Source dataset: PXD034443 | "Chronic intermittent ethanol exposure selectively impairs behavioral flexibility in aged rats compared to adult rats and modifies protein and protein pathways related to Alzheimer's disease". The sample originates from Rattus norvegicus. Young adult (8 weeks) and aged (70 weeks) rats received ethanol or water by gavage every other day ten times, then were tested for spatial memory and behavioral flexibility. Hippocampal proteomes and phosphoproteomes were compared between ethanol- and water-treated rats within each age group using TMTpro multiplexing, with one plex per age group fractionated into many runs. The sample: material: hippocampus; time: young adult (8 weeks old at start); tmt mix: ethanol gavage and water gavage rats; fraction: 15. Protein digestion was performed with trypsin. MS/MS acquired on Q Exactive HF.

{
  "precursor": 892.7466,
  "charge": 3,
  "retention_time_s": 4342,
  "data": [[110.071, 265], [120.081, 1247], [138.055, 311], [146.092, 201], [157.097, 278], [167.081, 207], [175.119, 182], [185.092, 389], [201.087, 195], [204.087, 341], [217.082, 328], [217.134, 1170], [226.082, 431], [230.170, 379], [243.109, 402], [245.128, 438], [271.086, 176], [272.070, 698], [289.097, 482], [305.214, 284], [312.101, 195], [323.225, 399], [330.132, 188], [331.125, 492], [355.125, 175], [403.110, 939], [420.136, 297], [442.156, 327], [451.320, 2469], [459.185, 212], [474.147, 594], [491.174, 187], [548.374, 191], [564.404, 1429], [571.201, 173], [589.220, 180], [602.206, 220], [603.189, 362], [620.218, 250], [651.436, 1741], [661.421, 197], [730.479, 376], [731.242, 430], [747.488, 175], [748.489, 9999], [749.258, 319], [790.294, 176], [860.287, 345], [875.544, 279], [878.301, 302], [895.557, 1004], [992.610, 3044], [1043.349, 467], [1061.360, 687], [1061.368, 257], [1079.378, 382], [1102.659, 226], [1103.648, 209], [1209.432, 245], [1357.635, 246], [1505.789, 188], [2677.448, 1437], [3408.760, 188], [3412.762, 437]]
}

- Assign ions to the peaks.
  451.320: y1 +K[TMTpro], 564.404: y2 +L, 651.436: y3 +S, 748.489: y4 +P, 895.557: y5 +F, 992.610: y6 +P, 289.097: b2 +QC[Carbamidomethyl], 420.136: b3 +M, 491.174: b4 +A, 620.218: b5 +E, 749.258: b6 +E, 878.301: b7 +E, 1079.378: b9 +NS, 730.479: y4-H2O, 1102.659: y7-H2O, 1103.648: y7-NH3, 271.086: b2-H2O, 272.070: b2-NH3, 403.110: b3-NH3, 474.147: b4-NH3, 602.206: b5-H2O, 603.189: b5-NH3, 860.287: b7-H2O, 1061.368: b9-H2O, 157.097: internal PS-CO, 167.081: internal PS-H2O, 185.092: internal PS, 201.087: internal AE, 217.082: internal SE, 217.134: internal PF-CO, 243.109: internal NQ, 245.128: internal PF, 330.132: internal AEE, 331.125: internal ENS, 459.185: internal SENQ, 120.081: immonium F, 305.214: whole tag

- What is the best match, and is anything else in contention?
  QC[Carbamidomethyl]MAEEENSFSENQPFPSLK[TMTpro] - 99%

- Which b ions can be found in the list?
  b2, b3, b4, b5, b6, b7 and b9.

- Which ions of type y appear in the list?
  y1, y2, y3, y4, y5 and y6.

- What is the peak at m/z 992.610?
  At m/z 992.610: y6, corresponding to the last 6 residues (PFPSLK), charge 1+.